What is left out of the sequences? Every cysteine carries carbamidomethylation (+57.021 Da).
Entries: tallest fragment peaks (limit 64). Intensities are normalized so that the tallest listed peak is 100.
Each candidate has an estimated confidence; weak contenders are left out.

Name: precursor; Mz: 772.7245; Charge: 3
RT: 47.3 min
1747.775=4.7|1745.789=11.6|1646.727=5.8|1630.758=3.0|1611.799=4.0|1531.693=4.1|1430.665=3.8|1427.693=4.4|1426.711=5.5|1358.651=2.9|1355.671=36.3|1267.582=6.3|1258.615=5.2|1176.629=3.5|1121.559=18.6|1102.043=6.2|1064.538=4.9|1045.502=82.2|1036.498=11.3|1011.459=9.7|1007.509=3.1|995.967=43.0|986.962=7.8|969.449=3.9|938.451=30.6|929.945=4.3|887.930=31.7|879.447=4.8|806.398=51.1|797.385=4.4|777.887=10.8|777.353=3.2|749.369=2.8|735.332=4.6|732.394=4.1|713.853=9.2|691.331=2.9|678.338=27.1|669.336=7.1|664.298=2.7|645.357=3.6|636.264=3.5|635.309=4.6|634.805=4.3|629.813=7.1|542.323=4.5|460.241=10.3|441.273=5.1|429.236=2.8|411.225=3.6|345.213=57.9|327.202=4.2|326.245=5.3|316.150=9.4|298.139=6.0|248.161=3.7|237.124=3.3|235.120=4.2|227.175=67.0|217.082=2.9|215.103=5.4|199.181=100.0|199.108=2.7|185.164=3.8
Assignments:
  248.161 y2 +TK
  345.213 y3 +P
  460.241 y4 +D
  645.357 y6 +GK
  732.394 y7 +S
  1007.509 y10 +GAF
  1064.538 y11 +G
  1121.559 y12 +G
  1258.615 y13 +H
  629.813 y13++
  1355.671 y14 +P
  678.338 y14++
  1426.711 y15 +A
  713.853 y15++
  749.369 y16++ +A
  777.887 y17++ +G
  1611.799 y18 +G
  806.398 y18++
  887.930 y19++ +Y
  938.451 y20++ +T
  995.967 y21++ +D
  1045.502 y22++ +V
  1102.043 y23++ +I
  227.175 b2 +II
  326.245 b3 +V
  441.273 b4 +D
  542.323 b5 +T
  327.202 y3-H2O
  669.336 y14-H2O++
  797.385 y18-H2O++
  929.945 y20-NH3++
  986.962 y21-H2O++
  1036.498 y22-H2O++
  199.181 a2
  199.108 internal PT
  215.103 internal VD
  217.082 internal DT
  235.120 internal PH
  298.139 internal VDT-H2O
  316.150 internal VDT
  429.236 internal IVDT
Best hit: IIVDTYGGAAPHGGGAFSGKDPTK, confident, 99%
PTMs: none | Neutral mass: 2315.152 Da | Order not shown by the fragments: G15-F17, G19-K20, T23-K24

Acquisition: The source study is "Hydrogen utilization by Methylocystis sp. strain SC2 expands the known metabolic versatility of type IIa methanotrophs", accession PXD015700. Species sampled: Methylocystis hydrogenophila. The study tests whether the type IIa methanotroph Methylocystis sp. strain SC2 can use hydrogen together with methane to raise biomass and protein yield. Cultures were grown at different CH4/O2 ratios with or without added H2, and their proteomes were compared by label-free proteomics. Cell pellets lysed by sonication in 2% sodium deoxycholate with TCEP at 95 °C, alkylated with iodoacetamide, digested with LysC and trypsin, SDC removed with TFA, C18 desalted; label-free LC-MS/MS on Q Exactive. Recorded for this sample: strain: SC2; material: cells. Digestion of the proteins employed trypsin. Measured on Q Exactive.